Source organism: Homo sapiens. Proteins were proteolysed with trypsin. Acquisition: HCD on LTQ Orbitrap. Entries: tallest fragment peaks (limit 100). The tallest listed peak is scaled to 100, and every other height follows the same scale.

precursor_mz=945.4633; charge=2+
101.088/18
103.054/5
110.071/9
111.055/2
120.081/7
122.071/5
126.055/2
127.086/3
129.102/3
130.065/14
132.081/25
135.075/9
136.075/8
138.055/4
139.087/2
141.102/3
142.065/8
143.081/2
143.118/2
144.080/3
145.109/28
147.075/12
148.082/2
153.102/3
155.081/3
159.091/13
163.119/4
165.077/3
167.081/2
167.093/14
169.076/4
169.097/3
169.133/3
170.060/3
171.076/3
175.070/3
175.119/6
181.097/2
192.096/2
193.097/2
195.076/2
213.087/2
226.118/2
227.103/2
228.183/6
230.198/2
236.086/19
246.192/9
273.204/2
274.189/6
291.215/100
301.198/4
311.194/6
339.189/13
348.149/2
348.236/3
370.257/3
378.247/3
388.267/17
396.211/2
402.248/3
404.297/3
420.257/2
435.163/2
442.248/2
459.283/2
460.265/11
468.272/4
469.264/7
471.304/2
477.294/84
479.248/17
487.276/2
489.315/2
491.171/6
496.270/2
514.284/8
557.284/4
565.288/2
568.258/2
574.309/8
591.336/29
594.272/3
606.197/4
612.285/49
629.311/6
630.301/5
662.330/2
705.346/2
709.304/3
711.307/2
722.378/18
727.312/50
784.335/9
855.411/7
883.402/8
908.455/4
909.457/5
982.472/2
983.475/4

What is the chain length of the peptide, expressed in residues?
13 residues in total.

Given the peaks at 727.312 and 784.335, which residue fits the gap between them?
The gap amounts to 57.023; the matching residue is glycine (G) at residue mass 57.021.

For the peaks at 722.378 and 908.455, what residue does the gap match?
The gap amounts to 186.077; the matching residue is tryptophan (W) at residue mass 186.079.

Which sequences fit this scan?
1. [iTRAQ4plex]-H[Carbamidomethyl]GTDDGVVWMNWK[iTRAQ4plex]: strong, 90%

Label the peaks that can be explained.
ion	m/z
immonium H	110.07
tag ion	145.11
immonium W	159.09
y1-H2O	273.20
y1-NH3	274.19
y1	291.22
a1	311.19
b1	339.19
b2	396.21
internal GVVW	442.25
y2-H2O	459.28
y2-NH3	460.27
a3	469.26
y2	477.29
b3-H2O	479.25
y3-NH3	574.31
y3	591.34
b4-H2O	594.27
b4	612.29
y4-NH3	705.35
b5-H2O	709.30
y4	722.38
b5	727.31
b6	784.34
a7	855.41
b7	883.40
y5	908.46
y5 iso1	909.46
b8	982.47